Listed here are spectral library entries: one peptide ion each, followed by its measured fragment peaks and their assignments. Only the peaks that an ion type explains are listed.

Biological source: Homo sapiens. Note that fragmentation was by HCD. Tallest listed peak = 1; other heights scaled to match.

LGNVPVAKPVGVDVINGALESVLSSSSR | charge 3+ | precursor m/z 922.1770
285.155 [1.00] (b3)
356.228 [0.90] (a4)
951.472 [0.80] (y9)
822.430 [0.76] (y8)
636.330 [0.70] (y6)
523.246 [0.68] (y5)
1064.556 [0.65] (y10)
384.223 [0.60] (b4)
1192.619 [0.53] (y12)
1306.659 [0.51] (y13)
1191.658 [0.42] (y24²⁺ iso1)
436.214 [0.30] (y4)
735.398 [0.29] (y7)
1191.156 [0.26] (y24²⁺)
623.860 [0.24] (b13²⁺)
396.260 [0.23] (int. PVAK)
1246.715 [0.19] (b13)
1135.594 [0.18] (y11)
268.165 [0.15] (int. PVA)
200.139 [0.14] (int. AK)
349.182 [0.14] (y3)
651.382 [0.13] (b7)
815.469 [0.13] (b17²⁺)
243.109 [0.12] (int. NGA)
673.394 [0.12] (b14²⁺)
1419.740 [0.11] (y14)
1182.646 [0.11] (y24-NH3²⁺)
1345.785 [0.11] (b14)
197.128 [0.11] (int. VP)
851.487 [0.09] (b18²⁺ iso1)
271.140 [0.09] (int. GNV)
779.476 [0.09] (b8)
169.133 [0.08] (int. VP-CO)
580.346 [0.08] (b6)
172.071 [0.08] (int. GN)
1289.624 [0.08] (y13-NH3)
592.382 [0.07] (int. PVAKPV)
850.986 [0.07] (b18²⁺)
171.113 [0.07] (b2)
1458.867 [0.07] (b15)
933.457 [0.07] (y9-H2O)
975.604 [0.06] (b10)
842.478 [0.06] (b18-NH3²⁺)
567.315 [0.06] (int. PVGVDV)
262.150 [0.06] (y2)
1986.064 [0.06] (y20)
353.218 [0.05] (int. PVGV)
356.193 [0.05] (int. INGA)
Reliability: confident

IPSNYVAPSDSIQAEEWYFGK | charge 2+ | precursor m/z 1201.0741
1656.761 [1.00] (y14)
745.388 [0.62] (b7)
632.304 [0.51] (int. PSNYVA)
1727.790 [0.50] (y15)
561.267 [0.47] (int. PSNYV)
674.351 [0.46] (b6)
462.200 [0.38] (int. PSNY)
575.281 [0.37] (b5)
351.203 [0.36] (y3)
514.269 [0.32] (y4)
547.286 [0.27] (a5)
700.348 [0.24] (y5)
646.359 [0.23] (a6)
204.134 [0.20] (y2)
829.385 [0.19] (y6)
1192.567 [0.18] (prec-NH3²⁺)
1144.526 [0.18] (y20²⁺)
728.364 [0.16] (b7-NH3)
1826.855 [0.16] (y16)
717.394 [0.14] (a7)
1029.466 [0.14] (y8)
159.092 [0.13] (imm(W))
958.420 [0.13] (y7)
412.220 [0.13] (b4)
1157.531 [0.13] (y9)
299.136 [0.12] (int. PSN)
1357.635 [0.12] (y11)
657.324 [0.10] (b6-NH3)
1114.522 [0.10] (b11-NH3)
211.145 [0.09] (b2)
183.150 [0.08] (a2)
1044.495 [0.08] (b10)
864.404 [0.08] (y15²⁺)
1113.528 [0.07] (b11-H2O)
129.103 [0.07] (y1-H2O)
136.076 [0.04] (imm(Y))
1372.662 [0.04] (b13)
1244.610 [0.04] (b12)
147.113 [0.04] (y1)
1131.534 [0.04] (b11)
365.146 [0.04] (int. SNY)
120.081 [0.04] (imm(F))
1701.815 [0.04] (b16)
Reliability: confident

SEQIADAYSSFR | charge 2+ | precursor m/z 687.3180
101.071 [1.00] (imm(Q))
916.416 [0.97] (y8)
730.353 [0.76] (y6)
217.082 [0.59] (b2)
345.141 [0.58] (b3)
189.087 [0.50] (a2)
845.378 [0.48] (y7)
136.076 [0.42] (imm(Y))
175.119 [0.42] (y1)
1029.499 [0.36] (y9)
120.081 [0.32] (imm(F))
496.252 [0.29] (y4)
659.314 [0.28] (y5)
214.155 [0.23] (int. QI-CO)
258.109 [0.21] (int. EQ)
240.097 [0.16] (int. EQ-H2O)
102.055 [0.13] (imm(E))
158.093 [0.12] (y1-NH3)
327.130 [0.12] (b3-H2O)
187.071 [0.10] (int. AD)
305.161 [0.09] (y2-NH3)
242.150 [0.09] (int. QI)
322.188 [0.09] (y2)
409.219 [0.09] (y3)
199.071 [0.08] (b2-H2O)
159.077 [0.07] (int. AD-CO)
112.087 [0.07] (imm(R-NH3))
1157.562 [0.07] (y10)
479.228 [0.07] (y4-NH3)
Reliability: confident

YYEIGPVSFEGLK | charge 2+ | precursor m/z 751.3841
299.140 [1.00] (a2)
933.507 [0.74] (y9)
327.135 [0.62] (b2)
456.178 [0.59] (b3)
136.076 [0.58] (imm(Y))
876.484 [0.38] (y8)
1046.595 [0.22] (y10)
1175.632 [0.18] (y11)
293.113 [0.17] (int. YE)
680.367 [0.16] (y6)
569.263 [0.09] (b4)
406.199 [0.08] (int. YEI)
120.081 [0.04] (imm(F))
215.139 [0.04] (int. EI-CO)
541.268 [0.04] (a4)
317.218 [0.03] (y3)
147.113 [0.03] (y1)
593.330 [0.03] (y5)
197.129 [0.03] (int. PV)
626.288 [0.03] (b5)
129.103 [0.03] (y1-H2O)
598.289 [0.03] (a5)
130.086 [0.02] (y1-NH3)
428.185 [0.02] (a3)
243.135 [0.02] (int. EI)
225.124 [0.02] (int. EI-H2O)
Reliability: confident

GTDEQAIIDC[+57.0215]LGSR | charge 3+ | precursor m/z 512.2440
707.314 [1.00] (y6)
319.172 [0.92] (y3)
592.287 [0.76] (y5)
820.398 [0.58] (y7)
432.257 [0.48] (y4)
175.119 [0.41] (y1)
245.077 [0.28] (int. DE)
602.241 [0.21] (b6)
133.043 [0.20] (imm(C(cam)))
131.082 [0.19] (a2)
158.092 [0.19] (y1-NH3)
159.077 [0.18] (b2)
444.173 [0.18] (int. DEQA)
373.135 [0.17] (int. DEQ)
584.232 [0.17] (b6-H2O)
276.065 [0.16] (int. DC[+57.0215])
141.066 [0.15] (b2-H2O)
256.093 [0.15] (b3-H2O)
229.119 [0.14] (int. ID)
302.146 [0.14] (y3-NH3)
217.082 [0.12] (int. TD)
101.071 [0.12] (imm(Q))
240.098 [0.10] (int. EQ-H2O)
697.313 [0.09] (b7-H2O)
112.087 [0.09] (imm(R-NH3))
415.231 [0.09] (y4-NH3)
715.320 [0.09] (b7)
262.151 [0.08] (y2)
933.483 [0.08] (y8)
531.208 [0.08] (b5)
200.104 [0.08] (int. QA)
575.266 [0.08] (y5-NH3)
102.055 [0.08] (imm(E))
258.109 [0.07] (int. EQ)
385.136 [0.07] (b4-H2O)
403.146 [0.07] (b4)
802.390 [0.07] (y7-H2O)
389.148 [0.07] (int. IDC[+57.0215])
689.302 [0.07] (y6-H2O)
690.294 [0.07] (y6-NH3)
201.123 [0.07] (int. ID-CO)
Reliability: confident